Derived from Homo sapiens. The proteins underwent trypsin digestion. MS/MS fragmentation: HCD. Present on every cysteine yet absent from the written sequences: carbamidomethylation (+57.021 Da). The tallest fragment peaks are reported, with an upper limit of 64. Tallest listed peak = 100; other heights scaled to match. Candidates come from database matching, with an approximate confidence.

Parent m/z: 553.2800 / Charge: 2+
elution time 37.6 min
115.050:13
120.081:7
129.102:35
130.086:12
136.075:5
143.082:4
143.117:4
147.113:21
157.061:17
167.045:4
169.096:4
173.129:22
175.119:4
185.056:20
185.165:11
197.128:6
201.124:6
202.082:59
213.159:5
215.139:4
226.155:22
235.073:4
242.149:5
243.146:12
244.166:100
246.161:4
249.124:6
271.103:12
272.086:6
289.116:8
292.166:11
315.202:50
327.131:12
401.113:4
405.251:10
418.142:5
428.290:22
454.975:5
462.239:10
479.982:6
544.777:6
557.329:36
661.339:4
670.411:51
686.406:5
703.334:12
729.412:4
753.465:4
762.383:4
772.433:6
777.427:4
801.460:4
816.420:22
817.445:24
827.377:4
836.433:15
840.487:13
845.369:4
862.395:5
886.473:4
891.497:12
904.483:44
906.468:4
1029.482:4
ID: SNSM[Oxidation]LELAPK
Conf.: confident, 99%
PTMs: oxidation on M4
Formula: C46H80N12O17S
Cleavages seen: 8 of 9
Protein match: Cingulin (CGN, Q9P2M7)
Species: Homo sapiens
Assignments: 147.11 y1, 244.17 y2, 315.20 y3, 428.29 y4, 557.33 y5, 670.41 y6, 817.45 y7, 904.48 y8, 202.08 b2, 289.12 b3, 862.40 b8, 129.10 y1-H2O, 130.09 y1-NH3, 226.16 y2-H2O, 840.49 y8-CH4SO, 886.47 y8-H2O, 185.06 b2-NH3, 271.10 b3-H2O, 272.09 b3-NH3, 418.14 b4-H2O, 845.37 b8-NH3, 169.10 AP internal, 235.07 SM[Oxidation] internal